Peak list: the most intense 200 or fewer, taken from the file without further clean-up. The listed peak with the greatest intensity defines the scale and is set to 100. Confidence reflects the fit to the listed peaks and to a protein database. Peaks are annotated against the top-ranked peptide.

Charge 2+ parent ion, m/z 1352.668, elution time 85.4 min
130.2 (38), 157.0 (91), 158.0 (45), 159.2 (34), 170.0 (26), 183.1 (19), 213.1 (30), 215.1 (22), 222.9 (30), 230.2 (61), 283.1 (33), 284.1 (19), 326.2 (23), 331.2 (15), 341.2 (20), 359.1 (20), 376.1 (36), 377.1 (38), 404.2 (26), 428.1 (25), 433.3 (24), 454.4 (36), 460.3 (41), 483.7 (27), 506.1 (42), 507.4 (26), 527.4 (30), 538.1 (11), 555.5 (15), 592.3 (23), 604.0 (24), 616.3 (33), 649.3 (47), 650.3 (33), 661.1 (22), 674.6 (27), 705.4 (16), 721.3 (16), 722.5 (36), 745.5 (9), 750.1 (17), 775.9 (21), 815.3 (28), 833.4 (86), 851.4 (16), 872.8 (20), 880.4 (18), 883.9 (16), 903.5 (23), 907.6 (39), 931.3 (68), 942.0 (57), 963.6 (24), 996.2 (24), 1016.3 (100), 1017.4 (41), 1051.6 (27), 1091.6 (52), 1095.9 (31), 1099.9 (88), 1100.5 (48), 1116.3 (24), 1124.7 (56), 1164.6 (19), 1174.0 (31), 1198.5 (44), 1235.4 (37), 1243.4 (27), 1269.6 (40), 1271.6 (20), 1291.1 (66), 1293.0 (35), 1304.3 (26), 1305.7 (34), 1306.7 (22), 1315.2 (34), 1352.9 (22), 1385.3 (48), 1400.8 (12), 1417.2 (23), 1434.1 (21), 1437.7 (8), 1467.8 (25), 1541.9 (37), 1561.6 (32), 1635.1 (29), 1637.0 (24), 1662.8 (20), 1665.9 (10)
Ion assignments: b2-NH3 213.1, b2 230.2, a3 331.2, b3-H2O 341.2, b3 359.1, y3 376.1, b4 506.1, y5 592.3, y6 649.3, y8-H2O 815.3, y8 833.4, y21++ 1016.3, y22++ 1051.6, y23++ 1099.9, y24++ 1174.0, b13 1271.6, b14 1400.8, y16 1561.6, y17 1662.8
Ranking:
#1 TQEFPAPAAETGAETSVALALGTDTQK: very high, 99%
Chemical formula: C116H186N30O44; Monoisotopic mass: 2703.3239 Da; Intensity explained: 26%; Cleavages seen: 13 of 26; From protein: TBC1 domain family member 10B (Tbc1d10b, Q8BHL3); Species: Mus musculus

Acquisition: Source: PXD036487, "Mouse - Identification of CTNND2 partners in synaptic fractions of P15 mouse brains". In terms of species, the sample is from Mus musculus. Sample conditions: strain: Swiss; material: brain synaptic membrane fraction; time: postnatal day 15. Cleaved with trypsin. The fragmentation method was HCD, and the measurements were made on Orbitrap Fusion. Expect fragment mass errors of up to 0.5 m/z.